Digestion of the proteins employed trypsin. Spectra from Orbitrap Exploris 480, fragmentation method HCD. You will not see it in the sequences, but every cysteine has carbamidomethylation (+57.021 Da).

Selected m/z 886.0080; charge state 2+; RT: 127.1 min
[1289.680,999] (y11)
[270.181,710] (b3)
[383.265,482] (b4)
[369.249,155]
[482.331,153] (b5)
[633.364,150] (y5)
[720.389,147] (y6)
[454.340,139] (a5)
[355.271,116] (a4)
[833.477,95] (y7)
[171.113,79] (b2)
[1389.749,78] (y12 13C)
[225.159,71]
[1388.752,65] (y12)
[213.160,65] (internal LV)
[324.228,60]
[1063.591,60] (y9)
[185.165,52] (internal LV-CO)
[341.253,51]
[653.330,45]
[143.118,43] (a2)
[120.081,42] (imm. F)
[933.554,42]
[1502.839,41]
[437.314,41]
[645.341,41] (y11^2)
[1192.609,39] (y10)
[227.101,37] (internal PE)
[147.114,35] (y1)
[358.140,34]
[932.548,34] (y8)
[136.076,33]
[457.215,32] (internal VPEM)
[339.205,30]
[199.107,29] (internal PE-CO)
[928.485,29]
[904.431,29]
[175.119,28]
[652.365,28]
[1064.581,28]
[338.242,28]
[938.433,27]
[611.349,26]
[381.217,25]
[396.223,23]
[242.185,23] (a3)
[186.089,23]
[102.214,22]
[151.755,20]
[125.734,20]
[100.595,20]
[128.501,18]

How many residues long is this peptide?
It has 16 residues.

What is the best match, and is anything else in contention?
- GLVLVPEMVISPLFEK 0.99

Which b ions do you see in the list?
b2, b3, b4 and b5.